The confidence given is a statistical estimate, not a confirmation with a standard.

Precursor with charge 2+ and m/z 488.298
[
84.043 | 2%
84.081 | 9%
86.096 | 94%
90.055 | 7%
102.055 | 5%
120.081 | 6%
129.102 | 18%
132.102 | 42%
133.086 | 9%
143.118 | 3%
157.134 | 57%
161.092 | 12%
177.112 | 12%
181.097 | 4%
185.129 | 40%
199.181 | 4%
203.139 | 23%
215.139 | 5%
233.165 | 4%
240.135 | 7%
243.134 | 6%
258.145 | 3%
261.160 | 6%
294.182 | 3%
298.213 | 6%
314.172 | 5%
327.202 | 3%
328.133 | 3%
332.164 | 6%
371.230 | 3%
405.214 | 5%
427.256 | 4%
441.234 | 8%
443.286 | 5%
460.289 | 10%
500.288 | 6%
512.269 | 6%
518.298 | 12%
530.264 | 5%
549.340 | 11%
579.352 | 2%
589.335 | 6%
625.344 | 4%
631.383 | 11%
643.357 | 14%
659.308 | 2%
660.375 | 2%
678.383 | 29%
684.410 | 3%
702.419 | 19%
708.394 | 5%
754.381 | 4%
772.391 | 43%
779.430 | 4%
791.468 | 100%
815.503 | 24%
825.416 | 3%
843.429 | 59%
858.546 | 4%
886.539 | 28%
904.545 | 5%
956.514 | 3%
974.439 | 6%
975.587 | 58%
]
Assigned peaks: y1+ +A = 90.055 | y2+ +A = 161.092 | y5+ +KFL = 549.340 | y6+ +E = 678.383 | y7+ +L = 791.468 | y8+ +L = 904.545 | b2+ +AL = 185.129 | b3+ +L = 298.213 | b4+ +E = 427.256 | b6+ +KF = 702.419 | b7+ +L = 815.503 | b8+ +A = 886.539 | y6-H2O+ = 660.375 | b6-H2O+ = 684.410 | a2+ = 157.134 | a8+ = 858.546 | precursor+ = 975.587 | internal LE-CO = 215.139 | internal FL-CO = 233.165 | internal EK-H2O = 240.135 | internal LE = 243.134 | internal EK = 258.145 | internal FL = 261.160 | internal LEK = 371.230 | internal EKF = 405.214 | internal LEKF = 518.298 | imm. K-NH3 = 84.081 | imm. L/I = 86.096 | imm. E = 102.055 | imm. F = 120.081
Sequence: ALLEKFLAA
Conf.: 99%
Next best: -
Molecular formula: C47H78N10O12 | Theoretical neutral mass: 974.5801 Da | Backbone bonds with an ion: 7 of 8 | From protein: tRNA (32-2'-O)-methyltransferase regulator THADA (THADA, Q6YHU6) | Location: 1563-1571 | Taxon: Homo sapiens | Observed mass: 974.581 Da | Order taken from the database: K5-F6
Looks chimeric with: ALM[+15.9949]PTLEAL [z=2] - y1+ = 132.102 | y2+ = 203.139 | b3+ = 332.164 | b5+ = 530.264 | b7+ = 772.391 | b8+ = 843.429

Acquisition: Material from Homo sapiens was analysed. No protease was used to prepare these peptides. MS instrument: Orbitrap Fusion.